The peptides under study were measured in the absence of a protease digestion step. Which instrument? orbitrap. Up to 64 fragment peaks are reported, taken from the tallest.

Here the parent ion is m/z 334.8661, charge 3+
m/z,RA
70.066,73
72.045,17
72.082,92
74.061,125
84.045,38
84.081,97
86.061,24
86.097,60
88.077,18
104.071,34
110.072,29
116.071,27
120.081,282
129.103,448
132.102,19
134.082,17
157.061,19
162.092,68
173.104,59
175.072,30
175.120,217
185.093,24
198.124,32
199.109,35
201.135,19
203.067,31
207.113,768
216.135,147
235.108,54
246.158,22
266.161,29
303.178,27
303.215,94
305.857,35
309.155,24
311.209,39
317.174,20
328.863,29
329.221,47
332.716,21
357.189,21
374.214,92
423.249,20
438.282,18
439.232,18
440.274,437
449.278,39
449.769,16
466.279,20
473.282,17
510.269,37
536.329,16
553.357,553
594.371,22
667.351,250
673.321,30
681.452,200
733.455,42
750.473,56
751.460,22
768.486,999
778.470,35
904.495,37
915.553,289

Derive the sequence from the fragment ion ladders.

The precursor ion at m/z 334.8661 carries charge 3+, so its neutral mass is 1001.576 Da.

The y-ion series, read from the C-terminus, with a start of 19.018 (water plus a proton):
y1 175.120: +156.102 = R
y2 303.215: +128.095 = K
y3 440.274: +137.059 = H
y4 553.357: +113.083 = L/I
y5 681.452: +128.095 = K
y6 768.486: +87.034 = S
y7 915.553: +147.067 = F
What remains between the final y ion and the whole peptide (MH+)? 87.03 = S

Matched to SFSKIHKR, 1001.577 Da calc. Telling L from I takes more than these masses.

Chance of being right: 99%
Interpreted peaks: 84.081 -> immonium K-NH3, 86.097 -> immonium L/I, 110.072 -> immonium H, 120.081 -> immonium F, 175.120 -> y1+, 198.124 -> SK-H2O internal, 207.113 -> a2+, 216.135 -> SK internal, 235.108 -> b2+, 266.161 -> HK internal, 303.215 -> y2+, 305.857 -> y7+++, 311.209 -> SKI-H2O internal, 328.863 -> p-H2O+++, 329.221 -> SKI internal, 332.716 -> y5-NH3++, 423.249 -> y3-NH3+, 440.274 -> y3+, 449.278 -> y7-H2O++, 449.769 -> y7-NH3++, 466.279 -> SKIH internal, 536.329 -> y4-NH3+, 553.357 -> y4+, 681.452 -> y5+, 750.473 -> y6-H2O+, 751.460 -> y6-NH3+, 768.486 -> y6+, 915.553 -> y7+